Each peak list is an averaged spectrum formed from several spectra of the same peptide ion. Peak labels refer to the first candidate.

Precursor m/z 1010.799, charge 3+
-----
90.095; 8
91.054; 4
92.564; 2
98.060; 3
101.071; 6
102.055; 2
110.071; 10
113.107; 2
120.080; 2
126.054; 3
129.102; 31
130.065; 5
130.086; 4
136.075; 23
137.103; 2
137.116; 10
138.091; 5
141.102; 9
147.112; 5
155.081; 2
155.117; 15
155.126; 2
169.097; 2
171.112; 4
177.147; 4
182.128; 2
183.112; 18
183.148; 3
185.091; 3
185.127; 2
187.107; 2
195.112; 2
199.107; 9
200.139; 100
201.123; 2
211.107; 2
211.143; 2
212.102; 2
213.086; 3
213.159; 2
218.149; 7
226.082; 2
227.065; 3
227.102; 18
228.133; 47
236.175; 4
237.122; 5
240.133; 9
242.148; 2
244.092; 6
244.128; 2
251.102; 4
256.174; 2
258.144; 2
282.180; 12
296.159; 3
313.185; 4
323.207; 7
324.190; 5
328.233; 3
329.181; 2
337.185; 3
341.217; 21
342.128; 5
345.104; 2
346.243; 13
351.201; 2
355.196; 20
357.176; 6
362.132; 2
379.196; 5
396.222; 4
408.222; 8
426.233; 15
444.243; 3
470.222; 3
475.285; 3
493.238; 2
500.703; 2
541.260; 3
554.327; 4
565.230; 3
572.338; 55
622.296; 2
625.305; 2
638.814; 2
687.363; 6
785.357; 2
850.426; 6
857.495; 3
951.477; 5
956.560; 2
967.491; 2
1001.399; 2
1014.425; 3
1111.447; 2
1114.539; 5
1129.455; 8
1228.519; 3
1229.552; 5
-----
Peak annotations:
ion	m/z
y1 +K	147.112
y2 +A	218.149
y3 +K	346.243
y4 +E	475.285
y5 +P	572.338
y6 +D	687.363
y7 +Y	850.426
y8 +T	951.477
y9 +Y	1114.539
y10 +D	1229.552
b2 +NL	228.133
b3 +I	341.217
y1-H2O	129.102
y1-NH3	130.086
y2-NH3	201.123
y3-H2O	328.233
y5-H2O	554.327
b2-NH3	211.107
b3-H2O	323.207
b3-NH3	324.190
a2	200.139
internal-IP-CO	183.148
internal-DP-CO	185.091
internal-PP	195.112
internal-PE-CO	199.107
internal-IP	211.143
internal-DP	213.086
internal-PE	227.102
internal-EK-H2O	240.133
internal-QD	244.092
internal-EK	258.144
internal-EKA	329.181
internal-PEK-H2O	337.185
internal-DPE	342.128
internal-NDD	345.104
internal-PEK	355.196
internal-PEKA	426.233
internal-DPEK	470.222
imm. Q	101.071
imm. E	102.055
imm. Y	136.075
Putative IDs:
1. NLIPPT[+57.0215]MWGYNDDVQDYTYDPEKAK (0.99)
PTMs: carbamidomethylation on T6
Theoretical neutral mass: 3029.3753 Da
Cleavages seen: 12 of 24
Organism: Escherichia coli
Order not shown by the fragments: N1-L2, P4-Q15

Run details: The sample material stems from Escherichia coli. These are HCD spectra.